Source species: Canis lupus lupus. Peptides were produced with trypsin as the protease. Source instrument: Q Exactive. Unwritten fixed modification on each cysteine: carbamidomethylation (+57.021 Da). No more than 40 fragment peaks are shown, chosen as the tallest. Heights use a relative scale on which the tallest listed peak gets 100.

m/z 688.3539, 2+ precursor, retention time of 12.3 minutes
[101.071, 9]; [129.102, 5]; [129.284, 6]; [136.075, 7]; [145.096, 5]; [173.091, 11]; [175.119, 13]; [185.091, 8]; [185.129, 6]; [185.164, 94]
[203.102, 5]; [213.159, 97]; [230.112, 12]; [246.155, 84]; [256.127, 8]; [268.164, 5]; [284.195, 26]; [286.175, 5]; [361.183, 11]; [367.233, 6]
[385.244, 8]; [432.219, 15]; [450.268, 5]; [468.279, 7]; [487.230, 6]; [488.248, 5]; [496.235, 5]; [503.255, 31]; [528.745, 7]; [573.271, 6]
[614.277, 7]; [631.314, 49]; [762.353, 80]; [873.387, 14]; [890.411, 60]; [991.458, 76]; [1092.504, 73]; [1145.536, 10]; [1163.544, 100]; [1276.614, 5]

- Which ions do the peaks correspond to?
  101.071 (imm(Q)), 145.096 (int(AT-CO)), 173.091 (int(AT)), 175.119 (y1+), 185.091 (int(TT-H2O)), 185.129 (int(LA)), 185.164 (a2+), 203.102 (int(TT)), 213.159 (b2+), 230.112 (int(TQ)), 246.155 (y2+), 268.164 (int(LAT-H2O)), 284.195 (b3+), 286.175 (int(LAT)), 361.183 (y3+), 367.233 (b4-H2O+), 385.244 (b4+), 432.219 (y4+), 468.279 (b5-H2O+), 487.230 (y9-H2O++), 496.235 (y9++), 503.255 (y5+), 573.271 (y11-H2O++), 631.314 (y6+), 762.353 (y7+), 873.387 (y8-NH3+), 890.411 (y8+), 991.458 (y9+), 1092.504 (y10+), 1145.536 (y11-H2O+), 1163.544 (y11+)

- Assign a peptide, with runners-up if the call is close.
  VLATTQMQAADAR
How sure: 0.99

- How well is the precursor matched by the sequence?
  The computed m/z is 688.3536; the error is therefore +0.5 ppm.

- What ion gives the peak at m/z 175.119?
  m/z 175.119 is identified as y1+, representing the last residue (R), charge 1+.

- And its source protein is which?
  Aminopeptidase N (ANPEP, P79143), residues 212 to 224.